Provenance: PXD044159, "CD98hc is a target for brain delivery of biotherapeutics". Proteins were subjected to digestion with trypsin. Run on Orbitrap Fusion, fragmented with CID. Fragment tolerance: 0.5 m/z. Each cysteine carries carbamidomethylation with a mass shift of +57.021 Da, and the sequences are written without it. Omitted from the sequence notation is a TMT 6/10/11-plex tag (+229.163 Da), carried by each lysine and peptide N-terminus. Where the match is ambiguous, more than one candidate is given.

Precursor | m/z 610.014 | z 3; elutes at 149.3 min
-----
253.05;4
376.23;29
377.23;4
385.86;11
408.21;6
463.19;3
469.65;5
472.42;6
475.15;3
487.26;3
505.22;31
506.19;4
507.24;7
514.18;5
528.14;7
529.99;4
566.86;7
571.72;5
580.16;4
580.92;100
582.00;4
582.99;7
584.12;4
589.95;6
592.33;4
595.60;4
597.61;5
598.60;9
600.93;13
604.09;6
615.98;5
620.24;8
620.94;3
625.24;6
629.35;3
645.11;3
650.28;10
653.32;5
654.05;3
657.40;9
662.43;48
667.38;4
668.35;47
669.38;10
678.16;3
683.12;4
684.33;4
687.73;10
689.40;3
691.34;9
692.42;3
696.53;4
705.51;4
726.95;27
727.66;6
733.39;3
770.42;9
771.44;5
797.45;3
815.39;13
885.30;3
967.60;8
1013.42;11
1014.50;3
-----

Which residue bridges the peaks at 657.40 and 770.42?
Delta = 113.02; match: leucine or isoleucine (L/I) (residue mass 113.08).

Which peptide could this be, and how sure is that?
1. TAAALLDQFYEK (0.99)

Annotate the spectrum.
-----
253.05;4 ?
376.23;29 y1
377.23;4 y1 13C
385.86;11 b6++
408.21;6 ?
463.19;3 ?
469.65;5 ?
472.42;6 ?
475.15;3 ?
487.26;3 y2-H2O
505.22;31 y2
506.19;4 y2 13C
507.24;7 b8++
514.18;5 ?
528.14;7 ?
529.99;4 ?
566.86;7 ?
571.72;5 ?
580.16;4 ?
580.92;100 b9++
582.00;4 ?
582.99;7 ?
584.12;4 ?
589.95;6 ?
592.33;4 ?
595.60;4 ?
597.61;5 ?
598.60;9 ?
600.93;13 ?
604.09;6 ?
615.98;5 ?
620.24;8 ?
620.94;3 ?
625.24;6 ?
629.35;3 ?
645.11;3 ?
650.28;10 y3-H2O
653.32;5 ?
654.05;3 ?
657.40;9 b5
662.43;48 b10++
667.38;4 ?
668.35;47 y3
669.38;10 y3 13C
678.16;3 ?
683.12;4 ?
684.33;4 ?
687.73;10 ?
689.40;3 ?
691.34;9 ?
692.42;3 ?
696.53;4 ?
705.51;4 ?
726.95;27 b11++
727.66;6 ?
733.39;3 ?
770.42;9 b6
771.44;5 b6 13C
797.45;3 ?
815.39;13 y4
885.30;3 ?
967.60;8 ?
1013.42;11 b8
1014.50;3 b8 13C
-----

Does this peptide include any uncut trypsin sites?
Count: 0.

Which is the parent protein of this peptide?
Sushi repeat-containing protein SRPX (SRPX, P78539), residues 328 to 339.